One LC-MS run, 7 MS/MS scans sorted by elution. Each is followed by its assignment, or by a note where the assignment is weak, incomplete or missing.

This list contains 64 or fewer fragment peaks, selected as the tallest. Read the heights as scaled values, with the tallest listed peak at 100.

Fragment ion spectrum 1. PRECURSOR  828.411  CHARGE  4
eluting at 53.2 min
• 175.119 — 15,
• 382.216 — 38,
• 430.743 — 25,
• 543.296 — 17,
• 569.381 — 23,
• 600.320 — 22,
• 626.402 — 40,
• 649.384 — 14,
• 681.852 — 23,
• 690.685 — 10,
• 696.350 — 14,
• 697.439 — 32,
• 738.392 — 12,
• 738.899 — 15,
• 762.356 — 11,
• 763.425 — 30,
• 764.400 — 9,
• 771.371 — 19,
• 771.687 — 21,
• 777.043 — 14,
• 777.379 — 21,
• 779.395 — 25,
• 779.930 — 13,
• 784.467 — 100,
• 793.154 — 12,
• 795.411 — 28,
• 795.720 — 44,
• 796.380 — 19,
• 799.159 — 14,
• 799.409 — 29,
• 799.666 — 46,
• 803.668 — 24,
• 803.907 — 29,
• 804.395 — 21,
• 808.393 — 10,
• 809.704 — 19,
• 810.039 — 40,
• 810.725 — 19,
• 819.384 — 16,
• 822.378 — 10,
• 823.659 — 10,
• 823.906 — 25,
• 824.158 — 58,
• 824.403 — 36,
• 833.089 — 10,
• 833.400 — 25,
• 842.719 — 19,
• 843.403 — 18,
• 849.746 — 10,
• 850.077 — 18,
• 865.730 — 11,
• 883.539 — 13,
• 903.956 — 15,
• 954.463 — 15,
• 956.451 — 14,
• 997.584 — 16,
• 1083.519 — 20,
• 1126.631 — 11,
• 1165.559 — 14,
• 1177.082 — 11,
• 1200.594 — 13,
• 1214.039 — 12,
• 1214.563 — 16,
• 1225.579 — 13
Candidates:
* RLEIHGGPPQNYISSHTS[Phospho]EENVSAGPAILR isolated at M+1: 0.40
* RLEIHGGPPQNYISS[Phospho]HTSEENVSAGPAILR isolated at M+1: 0.25
* RLEIHGGPPQNYISSHT[Phospho]SEENVSAGPAILR isolated at M+1: 0.20
* RLEIHGGPPQNYIS[Phospho]SHTSEENVSAGPAILR isolated at M+1: 0.15
Fragment assignments for the first candidate: 784.47 [y8] | 824.16 [prec-NH3++++ isotope] | 810.04 [b21+++ isotope] | 626.40 [y6] | 382.22 [b7++] | 824.40 [prec-NH3++++ 2nd isotope] | 697.44 [y7] | 763.43 [b7] | 823.91 [prec-NH3++++] | 430.74 [b8++] | 803.67 [prec-H3PO4++++] | 569.38 [y5] | 681.85 [b12++] | 600.32 [b11++] | 771.69 [b20+++] | 842.72 [b22+++] | 809.70 [b21+++] | 850.08 [y23+++ isotope] | 543.30 [b10++] | 997.58 [y10] | 175.12 [y1] | 738.90 [b13++ isotope] | 649.38 [b5] | 1225.58 [y22++] | 883.54 [y9] | 738.39 [b13++] | 1214.04 [b21++] | 1126.63 [y11] | 762.36 [y14++] | 823.66 [prec-H2O++++] | 849.75 [y23+++] | 822.38 [y15-NH3++]

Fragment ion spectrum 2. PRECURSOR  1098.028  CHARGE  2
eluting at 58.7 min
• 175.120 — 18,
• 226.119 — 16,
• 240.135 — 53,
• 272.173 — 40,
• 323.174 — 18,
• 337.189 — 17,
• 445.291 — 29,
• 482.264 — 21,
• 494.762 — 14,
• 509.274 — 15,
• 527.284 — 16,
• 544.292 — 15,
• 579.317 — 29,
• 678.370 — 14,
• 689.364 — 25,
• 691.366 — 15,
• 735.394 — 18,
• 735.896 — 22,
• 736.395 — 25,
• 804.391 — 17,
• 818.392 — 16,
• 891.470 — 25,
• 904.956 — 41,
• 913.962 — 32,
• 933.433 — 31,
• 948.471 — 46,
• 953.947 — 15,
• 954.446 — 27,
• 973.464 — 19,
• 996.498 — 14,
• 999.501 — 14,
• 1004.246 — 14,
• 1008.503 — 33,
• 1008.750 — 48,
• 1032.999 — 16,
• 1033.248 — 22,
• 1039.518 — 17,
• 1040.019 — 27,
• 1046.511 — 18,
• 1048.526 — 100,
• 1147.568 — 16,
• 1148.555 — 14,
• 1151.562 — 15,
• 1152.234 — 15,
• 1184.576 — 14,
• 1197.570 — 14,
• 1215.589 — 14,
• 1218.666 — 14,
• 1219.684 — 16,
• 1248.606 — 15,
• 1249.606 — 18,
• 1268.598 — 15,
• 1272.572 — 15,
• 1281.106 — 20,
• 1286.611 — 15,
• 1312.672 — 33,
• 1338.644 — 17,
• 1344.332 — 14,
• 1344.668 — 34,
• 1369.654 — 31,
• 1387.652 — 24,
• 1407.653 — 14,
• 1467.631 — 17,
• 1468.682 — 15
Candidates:
* SLSPAATVT[Phospho]AELHYEQGSPR isolated at M+1: 0.50
* SLSPAATVTAELHYEQGS[Phospho]PR isolated at M+1: 0.30
* SLSPAAT[Phospho]VTAELHYEQGSPR isolated at M+1: 0.05
* other: 0.15
Fragment assignments for the first candidate: 1048.53 [prec-H3PO4++] | 240.14 [PAA internal] | 948.47 [y18-H3PO4++] | 904.96 [y17-H3PO4++] | 272.17 [y2] | 1369.65 [y12-H3PO4] | 954.45 [y17++ isotope] | 973.46 [y8] | 175.12 [y1] | 1467.63 [y12] | 818.39 [y7-H2O] | 527.28 [b6] | 953.95 [y17++] | 1268.60 [y11-H2O] | 509.27 [b6-H2O] | 1286.61 [y11] | 544.29 [y5] | 1197.57 [y10-H2O] | 1215.59 [y10]

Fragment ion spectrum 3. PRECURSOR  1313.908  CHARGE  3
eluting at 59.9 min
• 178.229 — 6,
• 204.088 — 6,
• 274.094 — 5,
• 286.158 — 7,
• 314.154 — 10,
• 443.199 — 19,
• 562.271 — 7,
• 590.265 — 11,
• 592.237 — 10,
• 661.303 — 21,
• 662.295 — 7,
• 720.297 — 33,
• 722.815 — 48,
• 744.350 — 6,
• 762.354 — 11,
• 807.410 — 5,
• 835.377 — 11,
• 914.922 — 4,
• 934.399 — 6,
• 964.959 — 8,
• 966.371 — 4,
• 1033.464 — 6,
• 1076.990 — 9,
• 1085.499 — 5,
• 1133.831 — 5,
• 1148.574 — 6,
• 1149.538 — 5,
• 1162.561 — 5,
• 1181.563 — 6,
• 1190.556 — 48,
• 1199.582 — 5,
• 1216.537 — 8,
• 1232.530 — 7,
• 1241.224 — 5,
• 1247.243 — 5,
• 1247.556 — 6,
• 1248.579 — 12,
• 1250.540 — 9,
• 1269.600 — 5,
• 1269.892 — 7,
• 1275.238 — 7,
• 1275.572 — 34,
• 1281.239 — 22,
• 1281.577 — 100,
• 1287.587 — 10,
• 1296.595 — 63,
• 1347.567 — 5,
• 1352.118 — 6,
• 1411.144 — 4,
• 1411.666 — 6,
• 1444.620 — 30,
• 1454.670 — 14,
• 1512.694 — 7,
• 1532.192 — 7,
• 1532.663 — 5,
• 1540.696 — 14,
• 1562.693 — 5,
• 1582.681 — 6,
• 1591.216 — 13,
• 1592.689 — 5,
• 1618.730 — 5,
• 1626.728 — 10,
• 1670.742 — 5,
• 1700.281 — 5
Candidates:
* MSLEFAT[Phospho]GDSTQPN[Deamidated]GGLSHTGTPKPPGVQMDQPC[Carbamidomethyl]C[Carbamidomethyl]R: 0.90
Calculated monoisotopic mass: 3938.6733 Da | Share of listed intensity explained: 56% | Bond coverage: 14 of 35 | Residues the ladder does not order: M1-T7, G8-D9, T11-Q12, P13-N14, G15-L17, T20-T22, P23-K24, P26-Q29, M30-D31, P33-R36
Fragment assignments: 1296.60 [y24++] | 1190.56 [y22++] | 722.82 [y12++] | 720.30 [y5] | 1444.62 [y12] | 1281.24 [prec-H3PO4+++] | 661.30 [b6-H2O] | 443.20 [b4-H2O] | 1454.67 [y27++] | 1540.70 [y29++] | 590.27 [b5-H2O] | 762.35 [b7-H3PO4] | 835.38 [y14++] | 592.24 [y4] | 1287.59 [y24-H2O++] | 314.15 [b3-H2O] | 1250.54 [b12-H3PO4] | 1076.99 [y19++] | 964.96 [y17++] | 1532.19 [y29-NH3++] | 934.40 [b9-H3PO4] | 1033.46 [y18++] | 1352.12 [y25-NH3++] | 1181.56 [y22-H2O++] | 1347.57 [y11] | 1411.14 [y26++] | 966.37 [y7]

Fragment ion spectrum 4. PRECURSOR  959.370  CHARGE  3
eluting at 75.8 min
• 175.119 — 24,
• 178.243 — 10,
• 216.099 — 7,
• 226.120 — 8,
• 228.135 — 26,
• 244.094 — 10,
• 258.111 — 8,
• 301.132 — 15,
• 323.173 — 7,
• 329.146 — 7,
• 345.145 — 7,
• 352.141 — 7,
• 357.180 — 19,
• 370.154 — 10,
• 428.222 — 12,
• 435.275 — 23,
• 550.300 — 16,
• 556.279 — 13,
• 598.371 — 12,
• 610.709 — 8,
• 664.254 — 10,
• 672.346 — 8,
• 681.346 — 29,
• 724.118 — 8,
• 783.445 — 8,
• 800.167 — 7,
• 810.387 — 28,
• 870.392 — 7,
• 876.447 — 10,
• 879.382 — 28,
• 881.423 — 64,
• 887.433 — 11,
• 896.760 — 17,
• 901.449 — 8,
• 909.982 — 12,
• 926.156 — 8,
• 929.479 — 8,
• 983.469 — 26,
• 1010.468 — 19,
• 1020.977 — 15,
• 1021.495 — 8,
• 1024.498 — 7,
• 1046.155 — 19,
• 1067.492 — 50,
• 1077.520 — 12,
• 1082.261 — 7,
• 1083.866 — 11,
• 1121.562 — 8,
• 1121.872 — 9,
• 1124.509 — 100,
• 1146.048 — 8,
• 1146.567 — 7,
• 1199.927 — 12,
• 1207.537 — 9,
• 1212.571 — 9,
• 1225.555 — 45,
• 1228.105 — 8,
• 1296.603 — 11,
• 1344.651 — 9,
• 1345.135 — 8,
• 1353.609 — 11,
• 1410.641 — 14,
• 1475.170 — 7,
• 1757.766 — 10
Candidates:
* VQEAQDS[Phospho]DS[Phospho]DTEGGATGGEAEMDFLR isolated at M+1: 0.55
* VQEAQDSDS[Phospho]DT[Phospho]EGGATGGEAEMDFLR isolated at M+1: 0.25
* VQEAQDS[Phospho]DSDT[Phospho]EGGATGGEAEMDFLR isolated at M+1: 0.20
Fragment assignments for the first candidate: 1124.51 [y10] | 881.42 [y7] | 1067.49 [y9] | 1225.56 [y11] | 681.35 [y5] | 810.39 [y6] | 228.14 [b2] | 175.12 [y1] | 435.28 [y3] | 1010.47 [y8] | 357.18 [b3] | 550.30 [y4] | 1410.64 [y14] | 556.28 [b5] | 428.22 [b4] | 1353.61 [y13] | 1296.60 [y12] | 244.09 [QD internal] | 1207.54 [y11-H2O] | 258.11 [QE internal] | 216.10 [TGG internal] | 345.15 [TEGG internal] | 329.15 [QEA internal]

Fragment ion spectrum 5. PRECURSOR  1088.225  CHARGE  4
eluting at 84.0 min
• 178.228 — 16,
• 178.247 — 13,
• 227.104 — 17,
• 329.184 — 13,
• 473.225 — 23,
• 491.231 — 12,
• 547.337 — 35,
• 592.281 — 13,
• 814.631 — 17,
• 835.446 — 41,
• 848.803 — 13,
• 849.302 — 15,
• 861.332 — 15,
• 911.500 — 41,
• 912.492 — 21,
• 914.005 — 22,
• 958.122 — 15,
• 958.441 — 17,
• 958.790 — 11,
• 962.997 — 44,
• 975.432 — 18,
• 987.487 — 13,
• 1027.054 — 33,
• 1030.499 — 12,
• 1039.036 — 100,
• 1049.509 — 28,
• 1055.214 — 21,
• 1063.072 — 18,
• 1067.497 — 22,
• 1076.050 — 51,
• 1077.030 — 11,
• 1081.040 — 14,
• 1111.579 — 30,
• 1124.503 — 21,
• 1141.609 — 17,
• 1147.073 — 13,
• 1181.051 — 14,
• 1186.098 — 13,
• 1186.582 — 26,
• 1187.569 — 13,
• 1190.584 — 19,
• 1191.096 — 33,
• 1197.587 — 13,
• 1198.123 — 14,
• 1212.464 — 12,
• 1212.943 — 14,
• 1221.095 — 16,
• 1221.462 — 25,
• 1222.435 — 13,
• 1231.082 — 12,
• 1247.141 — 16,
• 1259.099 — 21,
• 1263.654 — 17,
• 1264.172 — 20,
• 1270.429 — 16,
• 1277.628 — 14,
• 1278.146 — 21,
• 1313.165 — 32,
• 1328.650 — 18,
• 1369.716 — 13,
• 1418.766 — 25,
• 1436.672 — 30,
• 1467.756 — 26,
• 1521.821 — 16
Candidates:
* TSES[Phospho]SEEFLEEEPEQGVIDFEDESGDKDAQPALETQPR isolated at M+2: 0.10
* TSESS[Phospho]EEFLEEEPEQGVIDFEDESGDKDAQPALETQPR isolated at M+2: 0.10
* TS[Phospho]ESSEEFLEEEPEQGVIDFEDESGDKDAQPALETQPR isolated at M+2: 0.10
* T[Phospho]SESSEEFLEEEPEQGVIDFEDESGDKDAQPALETQPR isolated at M+2: 0.10
* other: 0.60
Fragment assignments for the first candidate: 911.50 [y8] | 1124.50 [y20++] | 1259.10 [y23++] | 1181.05 [y21++]

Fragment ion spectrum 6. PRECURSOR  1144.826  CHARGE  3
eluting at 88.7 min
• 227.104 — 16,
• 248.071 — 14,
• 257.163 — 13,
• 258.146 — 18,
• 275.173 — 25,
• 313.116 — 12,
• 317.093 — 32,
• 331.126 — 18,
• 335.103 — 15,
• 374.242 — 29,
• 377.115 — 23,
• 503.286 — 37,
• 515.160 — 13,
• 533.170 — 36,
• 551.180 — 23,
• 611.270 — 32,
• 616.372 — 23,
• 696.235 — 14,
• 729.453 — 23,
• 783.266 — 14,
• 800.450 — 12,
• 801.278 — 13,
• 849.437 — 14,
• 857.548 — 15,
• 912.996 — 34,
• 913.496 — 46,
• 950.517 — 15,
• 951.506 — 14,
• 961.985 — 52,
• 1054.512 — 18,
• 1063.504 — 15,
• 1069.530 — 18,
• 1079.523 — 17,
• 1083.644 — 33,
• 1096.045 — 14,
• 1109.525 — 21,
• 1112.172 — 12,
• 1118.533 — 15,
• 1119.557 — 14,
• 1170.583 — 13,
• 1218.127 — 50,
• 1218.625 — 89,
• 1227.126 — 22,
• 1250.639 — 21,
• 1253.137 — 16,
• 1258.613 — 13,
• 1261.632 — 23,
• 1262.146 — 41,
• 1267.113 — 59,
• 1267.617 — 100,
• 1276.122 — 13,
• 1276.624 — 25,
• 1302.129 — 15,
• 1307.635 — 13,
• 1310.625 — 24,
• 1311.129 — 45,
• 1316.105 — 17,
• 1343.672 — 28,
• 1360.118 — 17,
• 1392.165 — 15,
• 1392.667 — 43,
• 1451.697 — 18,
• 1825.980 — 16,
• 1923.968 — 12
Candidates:
* SSC[Carbamidomethyl]SEYSPSIES[Phospho]DPEGFEIS[Phospho]PEKIIEVQK isolated at M+1: 0.99
Calculated monoisotopic mass: 3430.4452 Da | Share of listed intensity explained: 55% | Bond coverage: 12 of 28 | Residues the ladder does not order: S1-C3, S4-E5, Y6-S7, P8-D13, P14-I19, P21-E22, Q28-K29
Fragment assignments: 1267.62 [y22-H3PO4++ isotope] | 1267.11 [y22-H3PO4++] | 961.99 [y16++] | 913.50 [y16-H3PO4++ isotope] | 1311.13 [y23-H3PO4++ isotope] | 1392.67 [y24-H3PO4++ isotope] | 503.29 [y4] | 533.17 [b5-H2O] | 913.00 [y16-H3PO4++] | 1083.64 [y9] | 317.09 [b3-H2O] | 374.24 [y3] | 275.17 [y2] | 1310.63 [y23-H3PO4++] | 377.12 [C[Carbamidomethyl]SE internal] | 551.18 [b5] | 616.37 [y5] | 729.45 [y6] | 1250.64 [y10] | 258.15 [y2-NH3] | 1316.11 [y22++] | 1118.53 [y19-H3PO4++] | 857.55 [y7] | 1392.17 [y24-H3PO4++] | 335.10 [b3] | 783.27 [b7-H2O] | 696.24 [b6-H2O] | 257.16 [y2-H2O] | 801.28 [b7]

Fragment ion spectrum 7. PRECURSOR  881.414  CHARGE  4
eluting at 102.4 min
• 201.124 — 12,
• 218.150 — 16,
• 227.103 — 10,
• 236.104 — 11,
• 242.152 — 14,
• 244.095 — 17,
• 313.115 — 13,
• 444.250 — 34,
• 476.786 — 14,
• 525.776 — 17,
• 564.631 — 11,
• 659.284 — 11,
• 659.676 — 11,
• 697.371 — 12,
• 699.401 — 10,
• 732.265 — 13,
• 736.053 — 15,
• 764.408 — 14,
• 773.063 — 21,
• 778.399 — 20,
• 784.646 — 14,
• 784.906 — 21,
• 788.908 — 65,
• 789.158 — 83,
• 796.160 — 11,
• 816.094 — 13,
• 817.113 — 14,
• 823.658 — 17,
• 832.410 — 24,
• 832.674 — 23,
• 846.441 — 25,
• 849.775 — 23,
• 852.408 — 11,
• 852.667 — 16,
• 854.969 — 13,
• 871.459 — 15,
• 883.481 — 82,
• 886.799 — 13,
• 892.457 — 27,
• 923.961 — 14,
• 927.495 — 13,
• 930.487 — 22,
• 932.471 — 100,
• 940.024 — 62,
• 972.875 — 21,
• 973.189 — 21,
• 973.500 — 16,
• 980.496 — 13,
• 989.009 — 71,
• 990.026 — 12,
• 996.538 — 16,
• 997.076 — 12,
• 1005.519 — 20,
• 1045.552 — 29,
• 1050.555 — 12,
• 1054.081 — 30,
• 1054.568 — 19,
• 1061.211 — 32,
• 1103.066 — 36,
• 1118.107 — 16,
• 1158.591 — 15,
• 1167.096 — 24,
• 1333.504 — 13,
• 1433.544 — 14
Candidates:
* S[Phospho]SSS[Phospho]PELQTLQDILGDLGDKIDIGRLS[Phospho]PEAK: 0.45
* SS[Phospho]SS[Phospho]PELQTLQDILGDLGDKIDIGRLS[Phospho]PEAK: 0.20
* SSS[Phospho]S[Phospho]PELQTLQDILGDLGDKIDIGRLS[Phospho]PEAK: 0.15
* other: 0.20
Fragment assignments for the first candidate: 932.47 [y17++] | 883.48 [y17-H3PO4++] | 989.01 [y18++] | 940.02 [y18-H3PO4++] | 1103.07 [y20++] | 444.25 [y4] | 1054.08 [y20-H3PO4++] | 1045.55 [y19++] | 892.46 [y24+++] | 846.44 [y15++] | 1167.10 [y21++] | 849.78 [y23+++] | 778.40 [y21+++] | 1005.52 [y27+++] | 244.10 [b3-H3PO4] | 525.78 [y9++] | 218.15 [y2] | 1118.11 [y21-H3PO4++] | 1158.59 [y21-NH3++] | 923.96 [y17-NH3++] | 476.79 [y9-H3PO4++] | 242.15 [LQ internal] | 816.09 [y22+++] | 854.97 [y16-H3PO4++] | 980.50 [y18-NH3++] | 697.37 [y19+++] | 201.12 [y2-NH3] | 564.63 [y15+++] | 659.68 [y18+++] | 227.10 [PE internal]

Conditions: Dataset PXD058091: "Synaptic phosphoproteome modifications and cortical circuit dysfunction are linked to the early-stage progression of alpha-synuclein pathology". The origin of the sample is Mus musculus. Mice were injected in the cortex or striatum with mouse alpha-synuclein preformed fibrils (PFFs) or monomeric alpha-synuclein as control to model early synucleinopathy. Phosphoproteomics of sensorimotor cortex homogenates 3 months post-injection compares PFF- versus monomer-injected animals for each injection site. Enzyme used for proteolysis: trypsin. MS2 spectra: HCD, acquired on Orbitrap Fusion Lumos.